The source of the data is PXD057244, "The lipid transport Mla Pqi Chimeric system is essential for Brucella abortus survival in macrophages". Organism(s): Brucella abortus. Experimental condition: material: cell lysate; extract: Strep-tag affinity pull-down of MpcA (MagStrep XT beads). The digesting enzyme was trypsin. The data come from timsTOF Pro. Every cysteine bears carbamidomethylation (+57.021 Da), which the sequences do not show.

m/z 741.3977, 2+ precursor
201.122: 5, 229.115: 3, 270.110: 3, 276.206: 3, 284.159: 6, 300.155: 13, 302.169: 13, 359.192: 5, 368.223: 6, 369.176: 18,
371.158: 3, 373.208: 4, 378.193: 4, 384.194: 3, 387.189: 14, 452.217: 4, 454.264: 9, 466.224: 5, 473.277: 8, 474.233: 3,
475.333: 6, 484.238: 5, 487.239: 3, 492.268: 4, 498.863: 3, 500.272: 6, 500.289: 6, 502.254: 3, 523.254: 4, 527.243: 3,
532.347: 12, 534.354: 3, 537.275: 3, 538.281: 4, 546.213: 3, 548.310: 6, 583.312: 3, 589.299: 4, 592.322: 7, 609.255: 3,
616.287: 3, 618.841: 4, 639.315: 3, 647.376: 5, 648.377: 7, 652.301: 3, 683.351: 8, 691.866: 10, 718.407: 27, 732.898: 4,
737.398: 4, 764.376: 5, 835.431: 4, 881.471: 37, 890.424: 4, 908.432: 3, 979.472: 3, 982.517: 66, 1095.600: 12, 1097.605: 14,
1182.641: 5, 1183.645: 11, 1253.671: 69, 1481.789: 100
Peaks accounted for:
475.333 → y4
532.347 → y5 +G
647.376 → y6 +D
718.407 → y7 +A
881.471 → y8 +Y
982.517 → y9 +T
1095.600 → y10 +I
548.310 → y10++
1182.641 → y11 +S
1253.671 → y12 +A
691.866 → y13++ +E
229.115 → b2 +VE
300.155 → b3 +A
387.189 → b4 +S
500.272 → b5 +I
764.376 → b7 +TY
835.431 → b8 +A
683.351 → y13-NH3++
369.176 → b4-H2O
583.312 → b6-H2O
201.122 → a2
359.192 → a4
1481.789 → precursor
284.159 → internal SIT-H2O
302.169 → internal SIT
373.208 → internal ASIT
Sequences that fit:
1. VEASITYADGTVKK | 0.99
Mods: none; Chemical formula: C65H108N16O23; Share of listed intensity explained: 73%; Bonds covered: 10 of 13; Protein match: Aconitate hydratase (acnA, Q57FS8); Position in protein: 851-864; Precursor neutral mass: 1480.781 Da